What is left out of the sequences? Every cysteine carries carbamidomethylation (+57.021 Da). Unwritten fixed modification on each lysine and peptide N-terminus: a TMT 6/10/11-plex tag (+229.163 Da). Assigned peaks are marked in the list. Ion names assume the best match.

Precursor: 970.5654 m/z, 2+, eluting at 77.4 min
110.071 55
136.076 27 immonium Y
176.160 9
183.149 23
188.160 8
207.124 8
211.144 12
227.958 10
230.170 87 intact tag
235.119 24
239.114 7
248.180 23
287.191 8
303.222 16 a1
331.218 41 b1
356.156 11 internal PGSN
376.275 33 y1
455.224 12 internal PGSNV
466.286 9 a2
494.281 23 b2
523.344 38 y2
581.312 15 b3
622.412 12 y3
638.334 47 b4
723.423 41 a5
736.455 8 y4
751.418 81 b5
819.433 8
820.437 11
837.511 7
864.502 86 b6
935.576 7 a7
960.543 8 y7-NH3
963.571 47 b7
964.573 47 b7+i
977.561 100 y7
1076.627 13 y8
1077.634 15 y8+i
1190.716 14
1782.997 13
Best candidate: TYSGILVPGSNVFK [99%]
Modified residues: only the fixed ones; Monoisotopic mass: 1939.1184 Da; Bonds covered: 11 of 13; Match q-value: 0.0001; Precursor neutral mass: 1939.116 Da; Order taken from the database: P8-S10

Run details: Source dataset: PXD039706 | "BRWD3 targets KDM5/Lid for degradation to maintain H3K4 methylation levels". Sample species: Drosophila melanogaster. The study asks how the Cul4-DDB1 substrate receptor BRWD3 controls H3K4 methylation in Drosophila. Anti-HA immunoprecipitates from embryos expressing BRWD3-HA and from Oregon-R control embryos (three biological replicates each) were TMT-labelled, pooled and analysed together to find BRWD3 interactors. Proteins were digested with trypsin. The fragmentation method was HCD, and the measurements were made on Orbitrap Fusion.